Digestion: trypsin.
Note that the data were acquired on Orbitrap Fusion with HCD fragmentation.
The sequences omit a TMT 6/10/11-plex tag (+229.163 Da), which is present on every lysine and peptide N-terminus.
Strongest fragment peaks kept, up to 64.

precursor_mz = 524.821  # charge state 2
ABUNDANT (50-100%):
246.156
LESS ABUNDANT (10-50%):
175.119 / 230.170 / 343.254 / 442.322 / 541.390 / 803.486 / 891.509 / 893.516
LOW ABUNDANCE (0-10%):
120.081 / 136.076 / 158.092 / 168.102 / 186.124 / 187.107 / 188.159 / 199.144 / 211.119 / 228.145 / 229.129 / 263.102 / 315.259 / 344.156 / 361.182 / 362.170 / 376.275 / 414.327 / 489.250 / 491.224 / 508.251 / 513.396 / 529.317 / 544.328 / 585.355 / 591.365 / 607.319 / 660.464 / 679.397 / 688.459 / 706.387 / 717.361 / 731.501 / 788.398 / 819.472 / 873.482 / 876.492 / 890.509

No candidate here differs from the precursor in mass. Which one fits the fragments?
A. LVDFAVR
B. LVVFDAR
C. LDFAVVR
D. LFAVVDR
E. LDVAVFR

Candidate B.

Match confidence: confident
Marked peaks:
imm. F	120.081
y1-NH3	158.092
y1	175.119
int(VV)	199.144
y2-H2O	228.145
y2-NH3	229.129
intact tag	230.170
y2	246.156
int(FD)	263.102
a1	315.259
b1	343.254
y3-NH3	344.156
y3	361.182
int(VFD)	362.170
a2	414.327
b2	442.322
y4-NH3	491.224
y4	508.251
a3	513.396
b3	541.390
y5	607.319
a4	660.464
b4	688.459
y6	706.387
b5	803.486